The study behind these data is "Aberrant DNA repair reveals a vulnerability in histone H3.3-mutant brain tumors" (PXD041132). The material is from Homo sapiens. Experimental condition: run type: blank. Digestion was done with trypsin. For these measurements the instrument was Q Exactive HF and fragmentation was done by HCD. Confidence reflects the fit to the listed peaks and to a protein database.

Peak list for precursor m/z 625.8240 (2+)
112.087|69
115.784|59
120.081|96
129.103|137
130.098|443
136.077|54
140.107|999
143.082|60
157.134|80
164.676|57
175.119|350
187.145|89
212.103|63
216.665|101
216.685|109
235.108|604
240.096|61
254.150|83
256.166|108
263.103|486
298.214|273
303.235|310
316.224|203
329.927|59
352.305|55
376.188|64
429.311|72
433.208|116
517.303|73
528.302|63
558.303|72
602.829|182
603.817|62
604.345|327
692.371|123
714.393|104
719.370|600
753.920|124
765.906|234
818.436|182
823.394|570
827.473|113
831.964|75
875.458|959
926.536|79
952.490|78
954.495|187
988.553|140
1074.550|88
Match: DFIGVDSTGK[Propionyl]R 90%
Chemical formula: C54H87N15O19 | Calculated monoisotopic mass: 1249.6303 Da | Mass error: +2.5 ppm | Matched intensity: 41% | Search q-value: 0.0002 | From protein: Translation initiation factor eIF2B subunit gamma (EIF2B3, Q9NR50) | Position in protein: 156-166 | Measured neutral mass: 1249.633 Da | Order not shown by the fragments: D1-F2, S7-K10
Ion assignments: immonium R-NH3 112.087, immonium F 120.081, y1 175.119, a2 235.108, b2 263.103, b3 376.188, b4 433.208, y5 604.345, y6 719.370, y7 818.436, y8 875.458, y9 988.553